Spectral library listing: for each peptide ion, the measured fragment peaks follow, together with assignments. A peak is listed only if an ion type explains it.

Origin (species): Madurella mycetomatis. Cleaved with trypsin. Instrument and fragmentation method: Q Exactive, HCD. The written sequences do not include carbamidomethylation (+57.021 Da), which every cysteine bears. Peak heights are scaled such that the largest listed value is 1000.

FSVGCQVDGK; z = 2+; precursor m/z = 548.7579
147.113 315 "y1"
186.124 492 "y2-H2O"
187.108 205 "y2-NH3"
204.134 622 "y2"
207.113 876 "a2"
217.098 320 "b2-H2O"
226.119 174 "int. SVG-H2O"
235.107 405 "b2"
244.128 126 "int. SVG"
301.152 397 "y3-H2O"
317.128 114 "int. VGC"
319.161 643 "y3"
343.160 211 "int. QVD"
346.117 547 "int. GCQ"
400.222 205 "y4-H2O"
418.231 497 "y4"
445.188 208 "int. VGCQ"
503.195 89 "int. CQVD"
528.276 120 "y5-H2O"
529.261 283 "y5-NH3"
546.287 163 "y5"
706.319 159 "y6"
763.339 1000 "y7"
862.408 305 "y8"
949.431 342 "y9"
Confidence in the match: high